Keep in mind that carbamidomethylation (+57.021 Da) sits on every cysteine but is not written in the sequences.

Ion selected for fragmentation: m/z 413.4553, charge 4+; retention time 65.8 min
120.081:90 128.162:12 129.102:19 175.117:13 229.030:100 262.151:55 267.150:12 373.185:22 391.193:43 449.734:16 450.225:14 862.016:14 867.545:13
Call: KDGFRFFTNFESR [0.90]
Modified residues: none; Formula: C76H107N21O21; Precursor mass error: -1.8 ppm; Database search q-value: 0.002; Source protein: Pyridoxine-5'-phosphate oxidase (PNPO, Q9NVS9); Location: 104-116; Observed mass: 1649.792 Da; Order taken from the database: K1-F7, T8-F10
Peaks accounted for:
120.081  immonium F
175.117  y1
262.151  y2
373.185  y3-H2O
391.193  y3
449.734  b7²⁺

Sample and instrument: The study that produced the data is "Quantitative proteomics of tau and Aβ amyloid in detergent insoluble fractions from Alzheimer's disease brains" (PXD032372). The biological material was derived from Homo sapiens. Recorded for this sample: material: frontal cortex; clinical group: Alzheimer's disease. The proteins had been digested by Lys-N. Setup: Orbitrap Eclipse, HCD.